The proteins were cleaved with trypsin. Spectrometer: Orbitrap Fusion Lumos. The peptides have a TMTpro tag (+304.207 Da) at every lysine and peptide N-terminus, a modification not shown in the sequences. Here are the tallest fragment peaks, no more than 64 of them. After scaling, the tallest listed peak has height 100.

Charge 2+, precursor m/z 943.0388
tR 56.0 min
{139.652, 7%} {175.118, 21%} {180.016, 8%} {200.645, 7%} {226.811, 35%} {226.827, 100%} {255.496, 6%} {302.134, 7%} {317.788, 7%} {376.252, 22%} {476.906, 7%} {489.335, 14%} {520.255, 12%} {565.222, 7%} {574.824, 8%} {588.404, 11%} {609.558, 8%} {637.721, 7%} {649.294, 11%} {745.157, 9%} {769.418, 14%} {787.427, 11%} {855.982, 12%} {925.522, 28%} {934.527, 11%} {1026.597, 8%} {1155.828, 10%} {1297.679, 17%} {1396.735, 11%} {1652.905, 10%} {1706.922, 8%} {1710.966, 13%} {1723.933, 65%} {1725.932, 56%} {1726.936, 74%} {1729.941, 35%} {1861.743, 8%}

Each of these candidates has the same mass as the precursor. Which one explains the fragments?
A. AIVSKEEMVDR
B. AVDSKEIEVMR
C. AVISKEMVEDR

Answer: A, AIVSKEEMVDR.

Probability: 0.99
Ions assigned: y1 = 175.118 | y4 = 520.255 | y5 = 649.294 | y8 = 1297.679 | y9 = 1396.735 | b1 = 376.252 | b2 = 489.335 | b3 = 588.404 | b10 = 1710.966 | b10(2+) = 855.982 | precursor-NH3(2+) = 934.527